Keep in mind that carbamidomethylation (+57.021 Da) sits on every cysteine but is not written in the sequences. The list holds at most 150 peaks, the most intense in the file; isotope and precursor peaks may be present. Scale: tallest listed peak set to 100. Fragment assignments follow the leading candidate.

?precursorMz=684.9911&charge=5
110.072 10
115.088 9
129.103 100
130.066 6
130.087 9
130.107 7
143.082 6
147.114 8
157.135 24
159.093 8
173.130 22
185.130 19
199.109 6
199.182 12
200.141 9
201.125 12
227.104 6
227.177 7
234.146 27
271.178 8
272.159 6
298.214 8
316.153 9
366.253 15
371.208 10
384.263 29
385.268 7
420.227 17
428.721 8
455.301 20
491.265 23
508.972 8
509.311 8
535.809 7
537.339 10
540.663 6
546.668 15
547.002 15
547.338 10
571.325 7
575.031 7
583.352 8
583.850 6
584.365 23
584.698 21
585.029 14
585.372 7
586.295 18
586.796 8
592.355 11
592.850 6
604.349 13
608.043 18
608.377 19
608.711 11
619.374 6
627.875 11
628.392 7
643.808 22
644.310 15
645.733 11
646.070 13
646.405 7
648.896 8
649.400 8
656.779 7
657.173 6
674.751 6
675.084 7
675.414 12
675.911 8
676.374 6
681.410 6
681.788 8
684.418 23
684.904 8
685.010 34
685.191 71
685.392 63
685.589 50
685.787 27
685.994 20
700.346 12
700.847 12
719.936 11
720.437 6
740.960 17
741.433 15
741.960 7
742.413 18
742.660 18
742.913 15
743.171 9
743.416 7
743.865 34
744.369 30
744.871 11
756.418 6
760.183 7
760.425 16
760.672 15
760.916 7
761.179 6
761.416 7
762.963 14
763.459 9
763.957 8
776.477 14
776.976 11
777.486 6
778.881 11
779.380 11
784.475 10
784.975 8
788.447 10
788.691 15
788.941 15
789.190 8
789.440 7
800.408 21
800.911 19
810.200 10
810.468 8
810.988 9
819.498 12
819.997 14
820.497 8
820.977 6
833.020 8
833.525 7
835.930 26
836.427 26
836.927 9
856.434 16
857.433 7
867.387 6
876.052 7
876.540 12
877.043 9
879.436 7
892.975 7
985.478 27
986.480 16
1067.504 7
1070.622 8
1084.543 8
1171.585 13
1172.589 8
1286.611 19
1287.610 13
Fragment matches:
147.114 y1
234.146 y2
420.227 y3
491.265 y4
604.349 y5
371.208 y6²⁺
856.434 y7
428.721 y7²⁺
985.478 y8
1084.543 y9
1171.585 y10
586.295 y10²⁺
1286.611 y11
643.808 y11²⁺
700.346 y12²⁺
743.865 y13²⁺
800.408 y14²⁺
835.930 y15²⁺
143.082 b2
271.178 b3
384.263 b4
455.301 b5
592.355 b11²⁺
762.963 b14²⁺
508.972 b14³⁺
819.498 b15²⁺
546.668 b15³⁺
876.052 b16²⁺
584.365 b16³⁺
608.043 b17³⁺
645.733 b18³⁺
674.751 b19³⁺
129.103 y1-H2O
130.087 y1-NH3
366.253 b4-H2O
583.352 b11-H2O²⁺
810.988 b15-NH3²⁺
115.088 a2
157.135 int. LA-CO
173.130 int. LS-CO
185.130 int. LA
199.109 int. PE-CO
199.182 int. LI-CO
200.141 int. AK
201.125 int. LS
227.104 int. PE
227.177 int. LI
298.214 int. LIA
316.153 int. SID
110.072 immonium H
159.093 immonium W
130.107 y1-H2O+i
385.268 b4+i
509.311 b14³⁺+i
547.002 b15³⁺+i
547.338 b15³⁺+2i
583.850 b11-H2O²⁺+i
584.698 b16³⁺+i
585.029 b16³⁺+2i
586.796 y10²⁺+i
608.377 b17³⁺+i
608.711 b17³⁺+2i
644.310 y11²⁺+i
646.070 b18³⁺+i
646.405 b18³⁺+2i
675.084 b19³⁺+i
675.414 b19³⁺+2i
700.847 y12²⁺+i
744.369 y13²⁺+i
744.871 y13²⁺+2i
763.459 b14²⁺+i
763.957 b14²⁺+2i
800.911 y14²⁺+i
819.997 b15²⁺+i
820.497 b15²⁺+2i
836.427 y15²⁺+i
836.927 y15²⁺+2i
857.433 y7+i
986.480 y8+i
1172.589 y10+i
1287.610 y11+i
Peptide candidates:
* AAKLAPEFAKRNVKLIALSIDSVEDHLAWSK (confidence 99%)
Mods: none; Protein's organism: Homo sapiens

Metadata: Sample: Homo sapiens. enzyme=trypsin. Ion dissociation was performed by HCD.